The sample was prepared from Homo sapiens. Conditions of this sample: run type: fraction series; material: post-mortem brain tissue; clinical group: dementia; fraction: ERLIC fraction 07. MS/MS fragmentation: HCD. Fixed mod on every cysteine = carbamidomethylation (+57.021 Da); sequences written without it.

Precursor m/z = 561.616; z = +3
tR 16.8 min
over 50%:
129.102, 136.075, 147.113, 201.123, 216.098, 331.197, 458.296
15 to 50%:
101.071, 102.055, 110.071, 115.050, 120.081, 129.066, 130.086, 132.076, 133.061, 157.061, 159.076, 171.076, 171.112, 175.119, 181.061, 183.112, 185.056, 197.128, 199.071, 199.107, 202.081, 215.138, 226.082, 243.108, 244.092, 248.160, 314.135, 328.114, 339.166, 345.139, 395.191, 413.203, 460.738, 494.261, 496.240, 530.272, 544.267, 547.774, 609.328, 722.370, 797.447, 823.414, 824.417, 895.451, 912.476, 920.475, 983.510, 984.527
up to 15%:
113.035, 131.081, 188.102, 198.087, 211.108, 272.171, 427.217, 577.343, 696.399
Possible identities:
1. TNEINQADTTHPLTK [0.99]
Formula: C70H115N21O27 | Theoretical neutral mass: 1681.8271 Da | Share of listed intensity explained: 42% | Protein match: Exportin-7 (XPO7, Q9UIA9) | Protein positions: 159-173 | Organism: Homo sapiens | Measured neutral mass: 1681.826 Da | Order taken from the database: T1-N2, I4-Q6, T10-H11, P12-L13
Fragment ions:
y1: 147.113
y2: 248.160
y4: 458.296
y6: 696.399
y7: 797.447
y8: 912.476
y9: 983.510
b2: 216.098
b3: 345.139
y1-H2O: 129.102
y1-NH3: 130.086
y5-H2O: 577.343
y8-NH3: 895.451
y10-NH3^2: 547.774
b2-H2O: 198.087
b2-NH3: 199.071
b3-NH3: 328.114
a2: 188.102
imm(Q): 101.071
imm(E): 102.055
imm(H): 110.071